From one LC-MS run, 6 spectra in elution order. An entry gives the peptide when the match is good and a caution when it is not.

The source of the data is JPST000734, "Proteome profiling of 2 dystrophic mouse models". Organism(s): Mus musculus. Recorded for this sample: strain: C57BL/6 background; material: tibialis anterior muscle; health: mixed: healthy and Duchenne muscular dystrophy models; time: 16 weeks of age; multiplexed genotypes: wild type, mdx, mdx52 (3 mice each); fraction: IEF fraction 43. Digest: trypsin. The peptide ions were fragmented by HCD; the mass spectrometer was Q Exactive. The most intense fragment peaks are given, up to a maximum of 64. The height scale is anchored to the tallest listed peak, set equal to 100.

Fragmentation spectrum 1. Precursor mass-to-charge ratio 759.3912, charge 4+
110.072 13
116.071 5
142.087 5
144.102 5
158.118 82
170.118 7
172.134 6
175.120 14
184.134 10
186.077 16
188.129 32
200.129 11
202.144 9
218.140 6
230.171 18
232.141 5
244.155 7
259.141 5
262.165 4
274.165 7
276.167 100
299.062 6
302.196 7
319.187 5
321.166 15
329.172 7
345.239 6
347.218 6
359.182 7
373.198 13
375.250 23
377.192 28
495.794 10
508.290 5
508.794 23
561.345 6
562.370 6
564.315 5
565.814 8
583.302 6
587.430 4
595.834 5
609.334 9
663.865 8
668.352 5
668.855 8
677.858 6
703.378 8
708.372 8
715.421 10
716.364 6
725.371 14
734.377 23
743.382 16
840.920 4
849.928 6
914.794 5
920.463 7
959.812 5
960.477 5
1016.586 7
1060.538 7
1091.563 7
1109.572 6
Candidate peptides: {"(tmt)-K(tmt)QGEDNSHTQDTEDLEK(tmt)DTR at M+1": "90%"}
PTMs: a TMT 6/10/11-plex tag on the N-terminus, a TMT 6/10/11-plex tag on K1 and a TMT 6/10/11-plex tag on K17; Explained intensity: 33%; From protein: Protein LYRIC (Mtdh, Q80WJ7)
Fragment assignments: y1 (175.120) | y2 (276.167) | y6++ (495.794) | y9++ (668.352) | b1 (587.430) | b5 (1016.586) | b5++ (508.794) | b6++ (565.814) | b7++ (609.334) | b8++ (677.858) | b11++ (849.928) | y2-NH3 (259.141) | b8-H2O++ (668.855) | b11-H2O++ (840.920) | DLEK(tmt) internal (715.421) | imm H (110.072) | cleaved tag (230.171)

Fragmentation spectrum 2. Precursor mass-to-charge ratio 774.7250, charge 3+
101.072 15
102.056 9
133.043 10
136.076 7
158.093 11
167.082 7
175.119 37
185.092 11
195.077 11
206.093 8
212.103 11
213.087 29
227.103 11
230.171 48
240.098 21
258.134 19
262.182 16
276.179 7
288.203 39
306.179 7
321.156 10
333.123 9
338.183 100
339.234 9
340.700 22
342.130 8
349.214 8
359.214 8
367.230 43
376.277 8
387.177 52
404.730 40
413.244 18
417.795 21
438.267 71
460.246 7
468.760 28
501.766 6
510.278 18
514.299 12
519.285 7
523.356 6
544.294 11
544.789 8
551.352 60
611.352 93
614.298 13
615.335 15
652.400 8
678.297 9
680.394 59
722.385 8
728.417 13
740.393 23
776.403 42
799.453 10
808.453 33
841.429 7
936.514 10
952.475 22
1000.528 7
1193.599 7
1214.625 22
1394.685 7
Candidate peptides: {"(tmt)-HALEQQTC(cam)ATPDEPPELR at M+1": "90%"}
PTMs: a TMT 6/10/11-plex tag on the N-terminus and carbamidomethylation on C8; Explained intensity: 62%; From protein: Pericentrin (Pcnt, P48725)
Fragment assignments: y1 (175.119) | y2 (288.203) | y4 (514.299) | y5 (611.352) | y5++ (306.179) | y6 (740.393) | y8 (952.475) | b1 (367.230) | b2 (438.267) | b3 (551.352) | b3++ (276.179) | b4 (680.394) | b4++ (340.700) | b5 (808.453) | b5++ (404.730) | b6 (936.514) | b6++ (468.760) | b7++ (519.285) | y1-NH3 (158.093) | y6-H2O (722.385) | b6-NH3++ (460.246) | b7-H2O++ (510.278) | a1 (339.234) | a3 (523.356) | a4 (652.400) | PD-CO internal (185.092) | PD internal (213.087) | EP internal (227.103) | TC(cam)A internal (333.123) | PDE internal (342.130) | imm Q (101.072) | imm E (102.056) | imm C(cam) (133.043) | cleaved tag (230.171)

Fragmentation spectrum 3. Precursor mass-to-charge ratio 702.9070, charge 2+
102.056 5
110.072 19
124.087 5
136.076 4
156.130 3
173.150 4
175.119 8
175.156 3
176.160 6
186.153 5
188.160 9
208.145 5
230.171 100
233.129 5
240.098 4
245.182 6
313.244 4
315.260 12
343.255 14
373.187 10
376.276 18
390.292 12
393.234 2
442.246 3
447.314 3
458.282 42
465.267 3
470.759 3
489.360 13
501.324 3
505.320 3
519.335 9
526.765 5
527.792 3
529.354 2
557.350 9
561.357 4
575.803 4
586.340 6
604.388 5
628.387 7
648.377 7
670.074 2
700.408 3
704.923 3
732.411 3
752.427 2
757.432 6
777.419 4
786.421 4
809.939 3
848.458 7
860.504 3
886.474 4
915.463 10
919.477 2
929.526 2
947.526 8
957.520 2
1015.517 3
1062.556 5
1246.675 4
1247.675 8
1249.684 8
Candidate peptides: {"(tmt)-IDVAEEE(me)K(tmt)": "90%"}
PTMs: a TMT 6/10/11-plex tag on the N-terminus, methylation on E7 and a TMT 6/10/11-plex tag on K8; Explained intensity: 53%; From protein: Troponin I, fast skeletal muscle (Tnni2, P13412)
Fragment assignments: y1 (376.276) | y2 (519.335) | y3 (648.377) | y4 (777.419) | y5 (848.458) | y6 (947.526) | y7 (1062.556) | b1 (343.255) | b2 (458.282) | b3 (557.350) | b4 (628.387) | b5 (757.432) | b6 (886.474) | y2-H2O (501.324) | a1 (315.260) | a3 (529.354) | imm E (102.056) | cleaved tag (230.171)

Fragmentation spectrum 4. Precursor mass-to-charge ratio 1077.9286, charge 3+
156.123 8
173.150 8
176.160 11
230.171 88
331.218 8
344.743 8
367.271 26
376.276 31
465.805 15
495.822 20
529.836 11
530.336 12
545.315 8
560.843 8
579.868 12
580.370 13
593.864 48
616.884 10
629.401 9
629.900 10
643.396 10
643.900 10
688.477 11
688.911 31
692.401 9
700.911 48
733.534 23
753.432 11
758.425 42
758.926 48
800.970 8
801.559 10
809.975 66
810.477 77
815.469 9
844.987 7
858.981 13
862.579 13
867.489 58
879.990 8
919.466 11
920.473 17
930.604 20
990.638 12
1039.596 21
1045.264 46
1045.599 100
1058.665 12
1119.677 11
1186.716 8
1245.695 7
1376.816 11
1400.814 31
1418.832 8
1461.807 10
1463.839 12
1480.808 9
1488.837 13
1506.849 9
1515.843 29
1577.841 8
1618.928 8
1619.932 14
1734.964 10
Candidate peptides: {"(tmt)-RLAEAEM(ox)HVHHLESLLEQK(tmt)EK(tmt) at M+1": "30%"}
Fragment assignments: y1 (376.276) | y3 (862.579) | y4 (990.638) | y4++ (495.822) | y5 (1119.677) | y6++ (616.884) | cleaved tag (230.171)

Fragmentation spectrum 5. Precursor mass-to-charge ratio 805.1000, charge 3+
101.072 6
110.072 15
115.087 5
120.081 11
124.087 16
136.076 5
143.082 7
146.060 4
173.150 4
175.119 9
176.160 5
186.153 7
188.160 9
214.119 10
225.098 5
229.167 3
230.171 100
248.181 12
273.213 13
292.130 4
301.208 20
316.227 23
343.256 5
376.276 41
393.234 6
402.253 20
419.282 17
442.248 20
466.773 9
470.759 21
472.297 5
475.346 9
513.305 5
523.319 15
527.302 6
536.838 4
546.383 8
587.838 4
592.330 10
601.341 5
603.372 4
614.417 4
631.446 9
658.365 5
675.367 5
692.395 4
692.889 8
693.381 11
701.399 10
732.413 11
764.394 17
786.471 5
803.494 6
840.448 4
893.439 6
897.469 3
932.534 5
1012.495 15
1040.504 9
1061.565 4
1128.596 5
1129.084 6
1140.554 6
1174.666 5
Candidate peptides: {"(tmt)-ATW(kyn)TFGDQVLEEGDRVK(tmt)": "90%"}
PTMs: a TMT 6/10/11-plex tag on the N-terminus, oxidation to kynurenine on W3 and a TMT 6/10/11-plex tag on K17; Explained intensity: 55%; From protein: Titin (Ttn, A2ASS6)
Fragment assignments: y1 (376.276) | y2 (475.346) | y3 (631.446) | y3++ (316.227) | y5 (803.494) | y6 (932.534) | y6++ (466.773) | y8 (1174.666) | y8++ (587.838) | y10++ (701.399) | b1 (301.208) | b2 (402.253) | b3 (592.330) | b4 (693.381) | b5 (840.448) | b6 (897.469) | b7 (1012.495) | b8 (1140.554) | y3-NH3 (614.417) | y5-NH3 (786.471) | y10-H2O++ (692.395) | y10-NH3++ (692.889) | b4-H2O (675.367) | a1 (273.213) | imm Q (101.072) | imm F (120.081) | cleaved tag (230.171)

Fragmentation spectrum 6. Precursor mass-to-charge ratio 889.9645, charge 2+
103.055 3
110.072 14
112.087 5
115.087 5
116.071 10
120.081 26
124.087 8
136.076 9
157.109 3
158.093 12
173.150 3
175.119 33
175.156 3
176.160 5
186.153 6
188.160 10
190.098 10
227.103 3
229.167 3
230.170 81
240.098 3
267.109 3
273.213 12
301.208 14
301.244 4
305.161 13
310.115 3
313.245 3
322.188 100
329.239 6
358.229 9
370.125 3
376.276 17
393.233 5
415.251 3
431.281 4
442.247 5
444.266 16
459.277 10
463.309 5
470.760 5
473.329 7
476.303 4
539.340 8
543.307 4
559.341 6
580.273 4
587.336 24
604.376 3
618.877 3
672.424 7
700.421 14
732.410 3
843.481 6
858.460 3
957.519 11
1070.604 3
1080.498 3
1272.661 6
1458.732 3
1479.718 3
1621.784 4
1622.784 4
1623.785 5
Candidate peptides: {"(tmt)-AGTQIE(me)NIEE(me)DFR": "70%", "(tmt)-AGTQIE(me)NIEED(me)FR": "15%"}
Localization is not certain.
Fragment assignments for the leading candidate: y1 (175.119) | y2 (322.188) | y4 (580.273) | b1 (301.208) | b2 (358.229) | b3 (459.277) | b4 (587.336) | b5 (700.421) | b6 (843.481) | b7 (957.519) | b8 (1070.604) | y1-H2O (157.109) | y1-NH3 (158.093) | y2-NH3 (305.161) | a1 (273.213) | a3 (431.281) | a4 (559.341) | a5 (672.424) | imm R-NH3 (112.087) | imm F (120.081) | cleaved tag (230.170)